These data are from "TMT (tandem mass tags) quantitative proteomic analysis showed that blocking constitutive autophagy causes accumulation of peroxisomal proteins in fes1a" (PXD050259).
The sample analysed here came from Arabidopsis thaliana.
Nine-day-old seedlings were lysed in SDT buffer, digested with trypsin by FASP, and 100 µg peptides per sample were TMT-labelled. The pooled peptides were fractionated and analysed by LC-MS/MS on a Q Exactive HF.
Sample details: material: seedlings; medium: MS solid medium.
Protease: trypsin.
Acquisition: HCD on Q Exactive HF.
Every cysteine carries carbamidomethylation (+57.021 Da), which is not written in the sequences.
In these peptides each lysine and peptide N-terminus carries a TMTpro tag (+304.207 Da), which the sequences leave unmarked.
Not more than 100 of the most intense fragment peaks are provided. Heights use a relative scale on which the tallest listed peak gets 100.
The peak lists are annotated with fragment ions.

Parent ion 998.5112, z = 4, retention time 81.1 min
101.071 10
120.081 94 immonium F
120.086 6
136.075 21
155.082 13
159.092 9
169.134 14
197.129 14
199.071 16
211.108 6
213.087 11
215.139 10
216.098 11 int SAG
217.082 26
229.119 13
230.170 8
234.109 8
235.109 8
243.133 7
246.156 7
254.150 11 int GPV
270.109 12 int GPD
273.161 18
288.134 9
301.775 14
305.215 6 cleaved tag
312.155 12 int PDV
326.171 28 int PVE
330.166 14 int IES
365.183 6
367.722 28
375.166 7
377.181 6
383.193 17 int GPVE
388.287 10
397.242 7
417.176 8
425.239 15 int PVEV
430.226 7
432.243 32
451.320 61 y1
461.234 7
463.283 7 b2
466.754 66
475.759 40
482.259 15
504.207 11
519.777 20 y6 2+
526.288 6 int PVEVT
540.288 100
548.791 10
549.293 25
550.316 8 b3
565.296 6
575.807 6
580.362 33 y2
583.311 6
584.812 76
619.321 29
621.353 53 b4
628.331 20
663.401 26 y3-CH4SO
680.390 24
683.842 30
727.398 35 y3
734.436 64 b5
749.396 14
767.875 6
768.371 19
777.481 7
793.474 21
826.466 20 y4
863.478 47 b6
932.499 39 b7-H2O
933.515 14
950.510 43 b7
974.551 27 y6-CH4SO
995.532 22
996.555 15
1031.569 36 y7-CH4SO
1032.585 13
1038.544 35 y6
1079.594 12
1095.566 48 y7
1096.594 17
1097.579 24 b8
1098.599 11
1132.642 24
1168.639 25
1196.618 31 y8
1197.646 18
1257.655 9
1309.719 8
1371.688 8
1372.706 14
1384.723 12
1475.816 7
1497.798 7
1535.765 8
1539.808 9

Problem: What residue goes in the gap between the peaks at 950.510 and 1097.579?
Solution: Measured gap 147.069 versus residue mass 147.068: a match to phenylalanine (F).

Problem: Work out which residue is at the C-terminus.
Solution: Lysine, K.

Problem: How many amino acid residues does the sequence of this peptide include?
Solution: Its length is 33 residues.

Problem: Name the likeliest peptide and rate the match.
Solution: SASAIESFASELVESSAGPVEVTELTGPDVM[+15.9949]EK
Probability: 99%
Could also be: none in contention
Probable second peptide in the scan: FLDISDFDNYIGGQS/2 at m/z 997.99, with 234.109 (y2), 461.234 (y5), 680.390 (b3), 793.474 (b4), 995.532 (b6)